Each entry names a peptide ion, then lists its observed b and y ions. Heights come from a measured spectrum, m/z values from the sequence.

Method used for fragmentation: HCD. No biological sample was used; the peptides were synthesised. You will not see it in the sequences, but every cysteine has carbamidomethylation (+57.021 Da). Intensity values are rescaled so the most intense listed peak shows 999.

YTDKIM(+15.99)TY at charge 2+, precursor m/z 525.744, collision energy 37
182.081 999 y1
265.118 480 b2
283.129 370 y2
380.145 90 b3
430.164 240 y3
508.240 80 b4
543.248 60 y4
621.324 230 b5
671.343 150 y5
768.360 230 b6
786.370 350 y6
869.407 140 b7
887.418 340 y7

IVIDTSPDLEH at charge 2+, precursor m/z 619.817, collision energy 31
156.077 999 y1
213.160 589 b2
285.119 130 y2
326.244 30 b3
398.203 60 y3
610.283 340 y5
697.315 150 y6
798.363 200 y7
913.390 360 y8
1026.474 450 y9
1125.542 50 y10

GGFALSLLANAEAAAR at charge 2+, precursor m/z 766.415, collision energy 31
175.119 60 y1
246.156 50 y2
262.119 350 b3
317.193 60 y3
333.156 350 b4
388.230 130 y4
446.240 70 b5
517.273 90 y5
533.272 70 b6
588.310 110 y6
646.356 50 b7
702.353 370 y7
759.440 20 b8
773.390 879 y8
830.477 20 b9
886.474 789 y9
999.558 410 y10
1086.590 999 y11
1199.674 240 y12
1270.711 40 y13

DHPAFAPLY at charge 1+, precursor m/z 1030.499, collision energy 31
182.081 10 y1
253.093 999 b2
295.165 50 y2
350.146 220 b3
392.218 430 y3
421.183 539 b4
463.255 100 y4
568.251 569 b5
639.289 739 b6
736.341 30 b7
778.413 170 y7
849.425 50 b8
915.472 20 y8

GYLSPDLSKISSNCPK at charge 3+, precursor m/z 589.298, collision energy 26
221.092 240 b2
244.166 30 y2
334.176 100 b3
421.208 50 b4
567.303 60 y10^2+
605.271 30 y5
624.827 40 b12^2+
673.343 759 y12^2+
692.303 100 y6
716.859 999 y13^2+
773.401 899 y14^2+
805.387 80 y7
933.482 30 y8
1020.514 40 y9
1133.598 20 y10

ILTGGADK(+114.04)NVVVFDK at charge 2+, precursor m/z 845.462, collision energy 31
147.113 220 y1
227.175 569 b2
262.140 539 y2
328.223 110 b3
385.245 20 b4
409.208 999 y3
442.266 30 b5
508.277 759 y4
531.801 30 y8^2+
542.293 40 b10^2+
589.314 60 y9^2+
591.828 40 b11^2+
607.345 400 y5
624.833 180 y10^2+
628.330 40 b7
653.344 210 y11^2+
681.854 310 y12^2+
706.413 120 y6
732.378 879 y13^2+
788.920 310 y14^2+
820.456 280 y7
870.468 60 b8
984.511 60 b9
1062.594 240 y8
1083.579 100 b10
1177.621 250 y9
1182.648 120 b11
1248.658 140 y10
1281.716 80 b12
1305.680 160 y11
1362.701 350 y12
1463.749 410 y13